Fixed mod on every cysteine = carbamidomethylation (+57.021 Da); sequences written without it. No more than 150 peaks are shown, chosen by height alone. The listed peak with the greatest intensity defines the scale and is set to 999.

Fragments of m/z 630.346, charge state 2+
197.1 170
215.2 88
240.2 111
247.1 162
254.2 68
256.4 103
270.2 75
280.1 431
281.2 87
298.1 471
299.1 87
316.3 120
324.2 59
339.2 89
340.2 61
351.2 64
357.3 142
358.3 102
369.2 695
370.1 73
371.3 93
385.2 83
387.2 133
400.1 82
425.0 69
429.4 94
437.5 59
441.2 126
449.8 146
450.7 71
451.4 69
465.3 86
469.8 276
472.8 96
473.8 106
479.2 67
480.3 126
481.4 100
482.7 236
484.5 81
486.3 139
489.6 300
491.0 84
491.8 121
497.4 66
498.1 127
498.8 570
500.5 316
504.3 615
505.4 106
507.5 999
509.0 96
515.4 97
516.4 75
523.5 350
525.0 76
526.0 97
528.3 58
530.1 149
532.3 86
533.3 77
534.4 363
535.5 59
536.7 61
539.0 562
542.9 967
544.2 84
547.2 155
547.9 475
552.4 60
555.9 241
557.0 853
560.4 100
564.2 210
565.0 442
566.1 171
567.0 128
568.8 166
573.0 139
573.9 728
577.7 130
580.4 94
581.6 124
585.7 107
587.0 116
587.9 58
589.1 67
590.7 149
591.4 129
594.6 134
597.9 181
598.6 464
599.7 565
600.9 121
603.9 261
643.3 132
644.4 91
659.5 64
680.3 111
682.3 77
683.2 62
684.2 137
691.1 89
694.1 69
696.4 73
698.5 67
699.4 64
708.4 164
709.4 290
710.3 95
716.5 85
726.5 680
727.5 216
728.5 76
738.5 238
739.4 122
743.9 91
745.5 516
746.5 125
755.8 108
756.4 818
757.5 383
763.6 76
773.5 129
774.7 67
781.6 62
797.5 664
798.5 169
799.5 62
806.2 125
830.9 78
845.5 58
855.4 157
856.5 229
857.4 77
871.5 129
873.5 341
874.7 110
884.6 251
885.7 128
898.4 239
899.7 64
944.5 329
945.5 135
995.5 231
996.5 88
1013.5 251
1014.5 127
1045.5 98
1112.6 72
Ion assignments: 197.1 (b(2)-H2O); 215.2 (b(2)); 247.1 (y(2)); 298.1 (b(3)-H2O); 316.3 (b(3)); 369.2 (b(4)-H2O); 370.1 (b(4)-H2O 13C); 387.2 (b(4)); 497.4 (b(5)-H2O); 504.3 (y(4)); 505.4 (y(4) 13C); 507.5 (b(9)++); 523.5 (y(9)++); 557.0 (b(10)++); 573.9 (y(10)++); 643.3 (b(6)); 745.5 (y(6)); 746.5 (y(6) 13C); 756.4 (b(7)); 757.5 (b(7) 13C); 873.5 (y(7)); 884.6 (b(8)); 885.7 (b(8) 13C); 944.5 (y(8)); 945.5 (y(8) 13C); 1013.5 (b(9)); 1014.5 (b(9) 13C); 1045.5 (y(9)); 1112.6 (b(10))
Sequences that fit:
1) (ac)-ATTAQKIKEVE, probability 0.99
Modifications: acetylation on the N-terminus; Calculated monoisotopic mass: 1258.6769 Da; Intensity explained: 33%; Bonds covered: 10 of 10; Neutral mass: 1258.677 Da; Order not shown by the fragments: none

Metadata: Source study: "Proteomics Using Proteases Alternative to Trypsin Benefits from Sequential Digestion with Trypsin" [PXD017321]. Sample source (organism): Schizosaccharomyces pombe OY26. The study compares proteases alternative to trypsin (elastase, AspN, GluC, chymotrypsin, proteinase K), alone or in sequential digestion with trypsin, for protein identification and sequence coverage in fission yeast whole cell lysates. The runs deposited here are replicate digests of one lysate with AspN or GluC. Recorded for this sample: strain: oy26; material: whole cell lysate; extract: in-gel digest with AspN. The digest was prepared with Asp-N. MS2 spectra: CID, acquired on LTQ Orbitrap Elite. Low-resolution MS/MS; allow 0.5 m/z on fragment masses.